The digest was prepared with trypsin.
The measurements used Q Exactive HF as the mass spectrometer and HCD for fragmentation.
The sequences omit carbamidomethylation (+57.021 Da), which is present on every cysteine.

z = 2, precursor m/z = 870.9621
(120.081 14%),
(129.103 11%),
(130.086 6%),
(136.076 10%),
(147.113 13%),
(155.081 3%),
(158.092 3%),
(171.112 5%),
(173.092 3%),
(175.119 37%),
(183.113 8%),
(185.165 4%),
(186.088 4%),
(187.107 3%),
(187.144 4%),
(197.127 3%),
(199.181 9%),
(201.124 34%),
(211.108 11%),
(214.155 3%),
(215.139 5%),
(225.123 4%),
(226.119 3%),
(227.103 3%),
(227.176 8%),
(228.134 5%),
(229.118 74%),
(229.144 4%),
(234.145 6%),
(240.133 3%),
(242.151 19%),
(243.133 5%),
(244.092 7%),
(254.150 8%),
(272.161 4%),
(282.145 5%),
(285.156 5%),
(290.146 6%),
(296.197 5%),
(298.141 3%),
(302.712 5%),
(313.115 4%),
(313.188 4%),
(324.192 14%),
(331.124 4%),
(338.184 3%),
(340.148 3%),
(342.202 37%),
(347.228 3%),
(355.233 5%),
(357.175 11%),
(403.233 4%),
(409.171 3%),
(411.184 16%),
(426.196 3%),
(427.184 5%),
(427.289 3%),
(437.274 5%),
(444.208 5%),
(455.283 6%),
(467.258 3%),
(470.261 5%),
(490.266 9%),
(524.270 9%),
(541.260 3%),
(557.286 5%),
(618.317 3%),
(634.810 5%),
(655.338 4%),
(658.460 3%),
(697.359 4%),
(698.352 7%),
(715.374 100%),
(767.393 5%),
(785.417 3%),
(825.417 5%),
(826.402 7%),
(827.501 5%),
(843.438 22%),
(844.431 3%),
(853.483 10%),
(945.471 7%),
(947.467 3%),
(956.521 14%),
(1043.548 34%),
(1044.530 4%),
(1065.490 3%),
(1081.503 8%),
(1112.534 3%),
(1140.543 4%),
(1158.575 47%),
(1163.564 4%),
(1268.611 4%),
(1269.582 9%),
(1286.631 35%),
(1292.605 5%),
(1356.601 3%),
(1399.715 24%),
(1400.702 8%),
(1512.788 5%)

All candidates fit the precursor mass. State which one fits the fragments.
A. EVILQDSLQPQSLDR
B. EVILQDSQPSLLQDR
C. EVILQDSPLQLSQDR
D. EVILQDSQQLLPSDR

A
Per candidate, the matched b and y ions number 16 for A, 12 for B, 13 for C and 12 for D.

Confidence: 0.99
Fragment matches: 158.09 (y1-17), 175.12 (y1), 199.18 (internal-IL-28), 201.12 (a2), 211.11 (b2-18), 214.16 (internal-LQ-28), 226.12 (internal-QP), 227.18 (internal-IL), 229.12 (b2), 242.15 (internal-LQ), 244.09 (internal-QD), 290.15 (y2), 313.12 (internal-QDS-18), 324.19 (b3-18), 331.12 (internal-QDS), 342.20 (b3), 355.23 (internal-ILQ), 357.18 (internal-LQD), 403.23 (y3), 427.29 (a4), 437.27 (b4-18), 444.21 (internal-LQDS), 455.28 (b4), 467.26 (internal-LQPQ), 470.26 (internal-ILQD), 490.27 (y4), 541.26 (internal-PQSLD), 618.32 (y5), 634.81 (y11-18^2+), 697.36 (y6-18), 698.35 (y6-17), 715.37 (y6), 767.39 (b7-18), 825.42 (y7-18), 826.40 (y7-17), 843.44 (y7), 956.52 (y8), 1043.55 (y9), 1158.58 (y10), 1268.61 (y11-18), 1286.63 (y11), 1399.72 (y12), 1512.79 (y13)